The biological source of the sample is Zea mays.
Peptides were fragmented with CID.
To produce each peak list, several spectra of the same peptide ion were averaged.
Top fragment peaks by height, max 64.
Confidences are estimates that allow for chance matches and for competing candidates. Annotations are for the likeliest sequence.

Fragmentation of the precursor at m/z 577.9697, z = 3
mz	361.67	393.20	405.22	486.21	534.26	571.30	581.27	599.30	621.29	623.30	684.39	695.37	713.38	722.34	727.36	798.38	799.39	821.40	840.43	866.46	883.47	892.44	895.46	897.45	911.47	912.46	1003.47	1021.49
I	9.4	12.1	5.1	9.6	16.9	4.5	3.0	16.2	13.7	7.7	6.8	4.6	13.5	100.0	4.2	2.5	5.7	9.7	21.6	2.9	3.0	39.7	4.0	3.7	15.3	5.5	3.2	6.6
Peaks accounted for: y_3 +MVR at 405.22, y_4 +E at 534.26, y_5 +S at 621.29, y_6 +T at 722.34, y_6^2 at 361.67, y_7 +V at 821.40, y_8 +A at 892.44, b_6 at 599.30, b_8 +LQ at 840.43, b_9 +A at 911.47, y_9-17 at 1003.47, y_11-17^2 at 623.30, a_6 at 571.30, a_9 at 883.47, b_9 13C at 912.46
Putative peptide: LDGLAELQAVTSEMVR
Estimated confidence: very likely
Modified residues: none; Chemical formula: C73H126N20O26S